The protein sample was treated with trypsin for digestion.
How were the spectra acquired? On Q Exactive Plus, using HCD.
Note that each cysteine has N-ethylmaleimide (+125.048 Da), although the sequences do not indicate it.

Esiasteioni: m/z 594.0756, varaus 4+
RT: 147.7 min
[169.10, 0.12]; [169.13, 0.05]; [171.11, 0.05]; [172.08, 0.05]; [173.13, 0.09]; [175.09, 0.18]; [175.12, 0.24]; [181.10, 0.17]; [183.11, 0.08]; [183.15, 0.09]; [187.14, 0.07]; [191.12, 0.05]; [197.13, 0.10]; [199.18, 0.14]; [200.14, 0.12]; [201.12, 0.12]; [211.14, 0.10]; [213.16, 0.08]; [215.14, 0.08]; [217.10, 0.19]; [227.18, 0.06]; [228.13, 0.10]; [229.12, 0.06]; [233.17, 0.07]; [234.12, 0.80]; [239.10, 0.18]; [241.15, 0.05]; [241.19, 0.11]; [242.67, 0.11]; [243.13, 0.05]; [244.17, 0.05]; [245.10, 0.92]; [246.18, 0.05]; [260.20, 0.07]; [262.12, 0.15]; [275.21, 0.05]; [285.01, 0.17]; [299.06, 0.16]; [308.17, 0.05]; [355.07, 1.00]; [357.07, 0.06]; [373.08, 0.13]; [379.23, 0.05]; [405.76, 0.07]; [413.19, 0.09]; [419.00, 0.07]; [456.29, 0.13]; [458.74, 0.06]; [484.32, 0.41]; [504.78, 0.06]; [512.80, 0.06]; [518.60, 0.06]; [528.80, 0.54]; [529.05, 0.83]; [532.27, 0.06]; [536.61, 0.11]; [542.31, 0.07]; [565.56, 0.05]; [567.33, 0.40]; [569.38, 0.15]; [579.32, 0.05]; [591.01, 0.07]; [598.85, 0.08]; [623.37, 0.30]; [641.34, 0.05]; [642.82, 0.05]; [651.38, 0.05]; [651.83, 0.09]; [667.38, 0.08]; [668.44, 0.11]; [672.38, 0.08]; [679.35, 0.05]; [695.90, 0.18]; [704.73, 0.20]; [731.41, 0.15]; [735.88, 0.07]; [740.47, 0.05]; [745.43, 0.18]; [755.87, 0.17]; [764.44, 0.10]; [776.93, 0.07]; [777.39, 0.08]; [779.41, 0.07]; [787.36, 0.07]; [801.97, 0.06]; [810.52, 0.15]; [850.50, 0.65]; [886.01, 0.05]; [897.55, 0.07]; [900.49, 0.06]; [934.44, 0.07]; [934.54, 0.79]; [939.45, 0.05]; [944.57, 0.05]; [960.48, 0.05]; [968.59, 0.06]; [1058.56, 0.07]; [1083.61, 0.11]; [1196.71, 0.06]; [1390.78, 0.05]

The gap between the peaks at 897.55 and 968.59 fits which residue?
The separation is 71.04, consistent with alanine (A) at residue mass 71.04.

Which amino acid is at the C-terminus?
R = arginine.

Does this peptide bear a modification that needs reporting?
Yes, record oxidation on M4.

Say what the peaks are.
y1 at 175.12; y4 at 484.32; y4^2 at 242.67; y7 at 810.52; y7^2 at 405.76; y8 at 897.55; y9 at 968.59; y10 at 1083.61; y10^2 at 542.31; y11 at 1196.71; y11^2 at 598.85; y12^2 at 667.38; y13 at 1390.78; y13^2 at 695.90; y14^2 at 745.43; y15^2 at 801.97; y16^2 at 850.50; y16^3 at 567.33; y17^2 at 886.01; y17^3 at 591.01; y18^2 at 934.54; y18^3 at 623.37; y19^3 at 672.38; y20^3 at 704.73; y20^4 at 528.80; y21^4 at 565.56; b2 at 262.12; b2-17 at 245.10; a2 at 234.12; internal PA at 169.10; internal PV-28 at 169.13; internal PL-28 at 183.15; internal PV at 197.13; internal LD-28 at 201.12; internal PL at 211.14; internal LV at 213.16; internal LD at 229.12; internal GHL at 308.17; internal PAPL at 379.23; internal PM(+15.99)PA at 413.19; y20^4 iso1 at 529.05

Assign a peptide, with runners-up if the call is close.
NFPM(+15.99)PAPLVGHLDASPTKPVLR, 99%